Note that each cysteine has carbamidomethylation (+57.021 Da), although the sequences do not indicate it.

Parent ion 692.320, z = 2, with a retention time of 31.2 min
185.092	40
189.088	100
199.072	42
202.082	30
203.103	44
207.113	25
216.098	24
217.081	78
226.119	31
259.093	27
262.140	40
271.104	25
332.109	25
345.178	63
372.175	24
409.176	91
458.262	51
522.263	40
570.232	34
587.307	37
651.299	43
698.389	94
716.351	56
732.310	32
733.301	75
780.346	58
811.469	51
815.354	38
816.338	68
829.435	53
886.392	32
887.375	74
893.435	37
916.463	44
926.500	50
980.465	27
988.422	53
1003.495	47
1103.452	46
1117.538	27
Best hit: TTNSSLEEIM(+15.99)DK [0.99]
Calculated monoisotopic mass: 1382.6235 Da | Explained intensity: 44% | Cleavages seen: 8 of 11 | Protein match: Intermembrane lipid transfer protein VPS13C (VPS13C, Q709C8) | Protein positions: 733-744 | Neutral mass: 1382.625 Da | Order not shown by the fragments: N3-S4, D11-K12
Assignments: y2 = 262.140, y3 = 409.176, y4 = 522.263, y5 = 651.299, y6 = 780.346, y7 = 893.435, y8 = 980.465, b2 = 203.103, y3-64 = 345.178, y4-64 = 458.262, y5-64 = 587.307, y6-64 = 716.351, y7-64 = 829.435, y8-64 = 916.463, y9-64 = 1003.495, y10-64 = 1117.538, b2-18 = 185.092, internal LEE = 372.175

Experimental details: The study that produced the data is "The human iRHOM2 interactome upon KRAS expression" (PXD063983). Biological source: Homo sapiens. The sample: material: cells (anti-HA immunoprecipitate); genotype: empty vector; treatment: GFP control; medium: DMEM high glucose with 10% FBS; extract: anti-HA pull-down, on-bead tryptic digest. Enzyme used for proteolysis: trypsin. Fragment spectra were generated by HCD and measured on Q Exactive.